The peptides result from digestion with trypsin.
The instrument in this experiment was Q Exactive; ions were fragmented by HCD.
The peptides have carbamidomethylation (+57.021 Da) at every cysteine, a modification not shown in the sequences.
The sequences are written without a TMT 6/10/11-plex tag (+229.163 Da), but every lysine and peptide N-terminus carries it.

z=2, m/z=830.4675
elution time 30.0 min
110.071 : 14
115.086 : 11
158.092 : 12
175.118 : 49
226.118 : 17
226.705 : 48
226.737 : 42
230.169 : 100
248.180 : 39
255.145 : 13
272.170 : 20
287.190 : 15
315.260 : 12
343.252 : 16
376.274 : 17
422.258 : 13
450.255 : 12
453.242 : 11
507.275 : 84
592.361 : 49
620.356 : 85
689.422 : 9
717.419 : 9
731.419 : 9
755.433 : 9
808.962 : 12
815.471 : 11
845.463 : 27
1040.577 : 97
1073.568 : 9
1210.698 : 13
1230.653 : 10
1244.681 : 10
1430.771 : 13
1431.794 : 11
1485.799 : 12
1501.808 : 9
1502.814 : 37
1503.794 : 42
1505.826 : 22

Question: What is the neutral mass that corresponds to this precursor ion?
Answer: From (m/z − 1.00728) × 2 we get 1658.920 Da.

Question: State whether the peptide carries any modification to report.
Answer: No, none to report.

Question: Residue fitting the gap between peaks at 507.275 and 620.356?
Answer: With a residue mass of 113.084, leucine or isoleucine (L/I) matches the gap of 113.081.

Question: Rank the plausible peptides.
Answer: GYGIPQLNSAIAAR - 99%

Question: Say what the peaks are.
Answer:
* 158.092 = y1-NH3
* 175.118 = y1
* 226.118 = internal-PQ
* 230.169 = whole tag
* 287.190 = b1
* 422.258 = a2
* 450.255 = b2
* 453.242 = internal-PQLN
* 507.275 = b3
* 592.361 = a4
* 620.356 = b4
* 689.422 = a5
* 717.419 = b5
* 815.471 = y8
* 845.463 = b6
* 1040.577 = y10
* 1210.698 = y12
* 1230.653 = b10
* 1485.799 = b13

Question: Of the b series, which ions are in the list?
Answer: b1, b2, b3, b4, b5, b6, b10 and b13.

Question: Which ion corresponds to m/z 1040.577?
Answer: mz=1040.577; ion=y10; description=the last 10 residues (PQLNSAIAAR), charge 1+

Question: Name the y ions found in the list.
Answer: y1, y8, y10 and y12.

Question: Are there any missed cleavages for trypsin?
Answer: Count: 0.